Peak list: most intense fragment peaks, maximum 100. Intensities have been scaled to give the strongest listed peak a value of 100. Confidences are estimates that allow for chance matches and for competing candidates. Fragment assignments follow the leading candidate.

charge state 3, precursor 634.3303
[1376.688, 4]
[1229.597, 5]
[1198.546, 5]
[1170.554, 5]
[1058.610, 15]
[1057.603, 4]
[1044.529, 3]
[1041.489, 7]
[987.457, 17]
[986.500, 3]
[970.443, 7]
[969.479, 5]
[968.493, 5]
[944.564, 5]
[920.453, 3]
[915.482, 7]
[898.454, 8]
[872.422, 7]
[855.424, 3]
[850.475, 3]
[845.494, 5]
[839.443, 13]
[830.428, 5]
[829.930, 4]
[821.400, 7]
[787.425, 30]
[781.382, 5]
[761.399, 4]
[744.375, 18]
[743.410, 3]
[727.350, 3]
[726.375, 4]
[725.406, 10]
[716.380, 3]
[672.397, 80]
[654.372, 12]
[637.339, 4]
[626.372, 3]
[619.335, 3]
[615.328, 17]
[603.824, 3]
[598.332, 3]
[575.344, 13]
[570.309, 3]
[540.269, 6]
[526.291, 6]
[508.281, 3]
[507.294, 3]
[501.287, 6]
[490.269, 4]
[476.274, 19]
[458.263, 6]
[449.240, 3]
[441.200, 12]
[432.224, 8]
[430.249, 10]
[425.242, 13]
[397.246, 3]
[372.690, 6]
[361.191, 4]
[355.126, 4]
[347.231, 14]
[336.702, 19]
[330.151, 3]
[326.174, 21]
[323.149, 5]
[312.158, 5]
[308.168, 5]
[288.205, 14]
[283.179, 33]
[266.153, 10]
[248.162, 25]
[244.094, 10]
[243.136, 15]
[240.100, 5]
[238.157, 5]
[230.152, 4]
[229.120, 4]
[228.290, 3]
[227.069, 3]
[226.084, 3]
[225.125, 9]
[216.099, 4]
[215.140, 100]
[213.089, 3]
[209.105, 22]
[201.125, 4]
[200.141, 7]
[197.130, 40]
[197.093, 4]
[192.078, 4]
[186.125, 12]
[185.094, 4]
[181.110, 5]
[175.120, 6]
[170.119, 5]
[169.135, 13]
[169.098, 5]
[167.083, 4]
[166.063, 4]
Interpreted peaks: 248.162 y2 +TK, 347.231 y3 +V, 476.274 y4 +E, 575.344 y5 +V, 672.397 y6 +P, 336.702 y6^2, 787.425 y7 +D, 915.482 y8 +Q, 1044.529 y9 +E, 1376.688 y12 +FAN, 829.930 y14^2 +PK(+57.02), 243.136 b2 +EL, 743.410 b6, 986.500 b8 +NE, 1229.597 b10 +QD, 230.152 y2-H2O, 458.263 y4-H2O, 898.454 y8-NH3, 449.240 y8-H2O^2, 225.125 b2-H2O, 507.294 b4-H2O, 508.281 b4-NH3, 654.372 b5-H2O, 725.406 b6-H2O, 839.443 b7-H2O, 968.493 b8-H2O, 969.479 b8-NH3, 215.140 a2, 169.135 PV-CO internal, 185.094 DP-CO internal, 197.130 PV internal, 201.125 VT internal, 213.089 DP internal, 216.099 NE-CO internal, 226.084 NE-H2O internal, 229.120 VE internal, 244.094 NE internal, 283.179 PK(+57.02) internal, 312.158 DPV internal, 326.174 PVE internal, 425.242 PVEV internal, 430.249 PK(+57.02)F internal, 441.200 DPVE internal, 501.287 PK(+57.02)FA internal, 526.291 PVEVT internal, 615.328 PK(+57.02)FAN internal, 744.375 PK(+57.02)FANE internal, 830.428 y14^2 isotope
Leading candidate: ELPK(+57.02)FANEQDPVEVTK (75%)
Precursor neutral mass: 1899.969 Da

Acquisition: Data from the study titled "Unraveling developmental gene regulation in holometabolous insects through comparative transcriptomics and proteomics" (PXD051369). In terms of species, the sample is from Bombyx mori. Conditions of this sample: material: whole animal; time: egg, freshly laid (white); stage: egg. The protein sample was treated with trypsin for digestion. Mass spectrometer Orbitrap Exploris 480, fragmentation HCD.